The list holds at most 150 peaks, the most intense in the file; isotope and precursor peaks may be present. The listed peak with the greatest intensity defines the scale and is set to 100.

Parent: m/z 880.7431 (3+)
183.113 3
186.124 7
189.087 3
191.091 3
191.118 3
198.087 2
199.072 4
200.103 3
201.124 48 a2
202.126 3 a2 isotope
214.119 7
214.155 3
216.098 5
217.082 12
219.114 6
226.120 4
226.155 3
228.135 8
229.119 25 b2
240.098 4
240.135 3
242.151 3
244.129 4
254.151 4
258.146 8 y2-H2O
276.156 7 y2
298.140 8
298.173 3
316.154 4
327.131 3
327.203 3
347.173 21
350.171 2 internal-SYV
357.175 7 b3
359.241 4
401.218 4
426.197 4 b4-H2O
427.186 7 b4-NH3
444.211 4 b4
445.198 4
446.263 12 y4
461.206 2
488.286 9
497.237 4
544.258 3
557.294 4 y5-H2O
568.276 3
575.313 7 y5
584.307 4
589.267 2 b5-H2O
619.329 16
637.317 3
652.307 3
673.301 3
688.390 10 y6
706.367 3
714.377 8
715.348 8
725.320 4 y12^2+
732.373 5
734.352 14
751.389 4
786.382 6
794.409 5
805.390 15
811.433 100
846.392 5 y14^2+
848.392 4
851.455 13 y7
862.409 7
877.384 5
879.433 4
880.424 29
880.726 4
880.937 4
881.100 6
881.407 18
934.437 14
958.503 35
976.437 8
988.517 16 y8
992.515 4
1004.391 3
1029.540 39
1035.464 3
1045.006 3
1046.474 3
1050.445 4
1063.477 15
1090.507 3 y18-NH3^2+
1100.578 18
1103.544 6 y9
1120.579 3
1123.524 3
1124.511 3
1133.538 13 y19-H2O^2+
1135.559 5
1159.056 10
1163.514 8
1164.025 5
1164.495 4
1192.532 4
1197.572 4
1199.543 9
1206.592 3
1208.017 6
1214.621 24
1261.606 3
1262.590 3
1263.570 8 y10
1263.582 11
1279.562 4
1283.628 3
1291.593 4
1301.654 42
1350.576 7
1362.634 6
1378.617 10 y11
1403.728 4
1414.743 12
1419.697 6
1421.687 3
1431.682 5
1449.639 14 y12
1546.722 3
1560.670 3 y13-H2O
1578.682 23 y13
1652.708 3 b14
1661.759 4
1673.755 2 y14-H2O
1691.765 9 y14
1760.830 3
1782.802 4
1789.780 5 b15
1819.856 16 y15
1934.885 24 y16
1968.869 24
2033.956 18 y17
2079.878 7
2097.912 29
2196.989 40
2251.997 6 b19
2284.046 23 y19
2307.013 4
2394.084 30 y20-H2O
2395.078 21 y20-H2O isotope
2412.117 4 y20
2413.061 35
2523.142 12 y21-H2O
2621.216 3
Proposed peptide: VEQSYVDKLEADC[Carbamidomethyl]DHYLEGLEK (0.99)
Mods: carbamidomethylation on C13
Precursor error: +0.5 ppm
Share of listed intensity explained: 32%
Precursor neutral mass: 2639.207 Da
Residues the ladder does not order: V1-E2, E21-K22

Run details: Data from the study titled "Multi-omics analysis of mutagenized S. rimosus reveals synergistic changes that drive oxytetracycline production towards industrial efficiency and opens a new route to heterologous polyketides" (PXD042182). The sample was prepared from Streptomyces rimosus subsp. rimosus. Conditions of this sample: material: cells. Digestion protease: trypsin. For these measurements the instrument was Q Exactive HF. Fragment m/z values are singly charged equivalents where a charge could be assigned, and as recorded otherwise.